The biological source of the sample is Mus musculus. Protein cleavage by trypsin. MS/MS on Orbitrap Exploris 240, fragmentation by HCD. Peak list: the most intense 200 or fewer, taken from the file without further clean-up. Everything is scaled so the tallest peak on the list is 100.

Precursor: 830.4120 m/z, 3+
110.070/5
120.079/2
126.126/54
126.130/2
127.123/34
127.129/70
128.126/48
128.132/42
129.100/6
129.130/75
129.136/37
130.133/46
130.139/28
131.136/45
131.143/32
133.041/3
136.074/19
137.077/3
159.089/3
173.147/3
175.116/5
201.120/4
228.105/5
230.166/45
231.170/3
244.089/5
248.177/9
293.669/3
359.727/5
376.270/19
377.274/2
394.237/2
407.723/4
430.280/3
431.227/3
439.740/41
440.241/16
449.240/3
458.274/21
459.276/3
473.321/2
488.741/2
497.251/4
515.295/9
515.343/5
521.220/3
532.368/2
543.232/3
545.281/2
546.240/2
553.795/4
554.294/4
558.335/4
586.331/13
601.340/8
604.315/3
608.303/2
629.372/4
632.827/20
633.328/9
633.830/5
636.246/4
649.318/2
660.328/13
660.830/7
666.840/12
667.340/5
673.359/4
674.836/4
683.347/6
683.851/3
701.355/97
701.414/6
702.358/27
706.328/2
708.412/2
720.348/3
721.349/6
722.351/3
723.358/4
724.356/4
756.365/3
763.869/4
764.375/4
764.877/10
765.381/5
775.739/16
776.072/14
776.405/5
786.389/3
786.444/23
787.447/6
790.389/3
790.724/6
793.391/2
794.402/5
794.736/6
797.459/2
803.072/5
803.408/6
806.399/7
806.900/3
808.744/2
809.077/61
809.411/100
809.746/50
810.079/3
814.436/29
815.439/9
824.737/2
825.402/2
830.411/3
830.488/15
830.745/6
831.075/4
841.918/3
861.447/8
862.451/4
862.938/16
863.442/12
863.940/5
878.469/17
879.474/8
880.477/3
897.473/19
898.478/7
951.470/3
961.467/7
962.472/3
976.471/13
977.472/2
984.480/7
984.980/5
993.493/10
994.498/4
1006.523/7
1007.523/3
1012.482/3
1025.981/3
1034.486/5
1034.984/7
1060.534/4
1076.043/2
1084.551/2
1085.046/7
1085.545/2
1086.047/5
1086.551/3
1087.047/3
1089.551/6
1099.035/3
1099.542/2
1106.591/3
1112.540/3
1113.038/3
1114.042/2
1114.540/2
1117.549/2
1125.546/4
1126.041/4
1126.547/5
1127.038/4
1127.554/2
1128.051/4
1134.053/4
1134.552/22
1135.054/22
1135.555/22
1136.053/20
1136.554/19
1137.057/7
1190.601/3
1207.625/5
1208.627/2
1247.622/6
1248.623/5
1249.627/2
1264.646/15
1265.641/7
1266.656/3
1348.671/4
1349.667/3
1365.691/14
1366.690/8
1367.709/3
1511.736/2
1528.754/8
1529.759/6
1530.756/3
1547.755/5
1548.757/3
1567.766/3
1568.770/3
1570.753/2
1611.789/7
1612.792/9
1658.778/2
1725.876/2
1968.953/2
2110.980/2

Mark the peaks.
376.270: y1 +K(tmt), 532.368: y2 +R, 359.727: y3++ +W, 878.469: y4 +C(cam), 439.740: y4++, 993.493: y5 +D, 497.251: y5++, 553.795: y6++ +L, 1207.625: y7 +T, 604.315: y7++, 1264.646: y8 +G, 632.827: y8++, 1365.691: y9 +T, 1528.754: y10 +Y, 764.877: y10++, 458.274: b1 +(tmt)-K(succ), 515.295: b2 +G, 586.331: b3 +A, 293.669: b3++, 701.355: b4 +D, 814.436: b5 +I, 407.723: b5++, 961.467: b6 +M(ox), 515.343: y2-NH3, 701.414: y3-NH3, 861.447: y4-NH3, 431.227: y4-NH3++, 976.471: y5-NH3, 488.741: y5-NH3++, 1089.551: y6-NH3, 545.281: y6-NH3++, 1190.601: y7-NH3, 1247.622: y8-NH3, 1348.671: y9-NH3, 674.836: y9-NH3++, 1511.736: y10-NH3, 756.365: y10-NH3++, 1611.789: y11-CH4SO, 683.347: b4-H2O, 897.473: b6-CH4SO, 1060.534: b7-CH4SO, 1547.755: b12-CH4SO, 430.280: a1, 558.335: a3, 673.359: a4, 786.444: a5, 809.077: precursor-CH4SO+++, 824.737: precursor-NH3+++, 830.411: precursor+++, 244.089: GAD internal, 133.041: imm. C(cam), 136.074: imm. Y, 159.089: imm. W, 230.166: cleaved tag, 126.126: reporter, 126.130: reporter, 127.123: reporter, 127.129: reporter, 128.126: reporter, 128.132: reporter, 129.130: reporter, 129.136: reporter, 130.133: reporter, 130.139: reporter, 131.136: reporter, 131.143: reporter, 137.077: imm. Y M+1, 231.170: cleaved tag M+1, 377.274: y1 M+1, 440.241: y4++ M+1, 459.276: b1 M+1, 554.294: y6++ M+1, 633.328: y8++ M+1, 633.830: y8++ M+2, 702.358: b4 M+1, 765.381: y10++ M+1, 787.447: a5 M+1, 809.411: precursor-CH4SO+++ M+1, 809.746: precursor-CH4SO+++ M+2, 810.079: precursor-CH4SO+++ M+3, 815.439: b5 M+1, 830.745: precursor+++ M+1, 831.075: precursor+++ M+2, 862.451: y4-NH3 M+1, 879.474: y4 M+1, 880.477: y4 M+2, 898.478: b6-CH4SO M+1, 962.472: b6 M+1, 977.472: y5-NH3 M+1, 994.498: y5 M+1, 1208.627: y7 M+1, 1248.623: y8-NH3 M+1, 1249.627: y8-NH3 M+2, 1265.641: y8 M+1, 1349.667: y9-NH3 M+1, 1366.690: y9 M+1, 1529.759: y10 M+1, 1530.756: y10 M+2, 1548.757: b12-CH4SO M+1, 1612.792: y11-CH4SO M+1

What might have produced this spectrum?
{"(tmt)-K(succ)GADIM(ox)YTGTLDC(cam)WRK(tmt)": 0.90}

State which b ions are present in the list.
b1, b2, b3, b4, b5 and b6.

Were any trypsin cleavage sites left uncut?
1, on the C-terminal side of R15.

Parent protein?
ADP/ATP translocase 1 (Slc25a4, P48962), residues 245 to 260.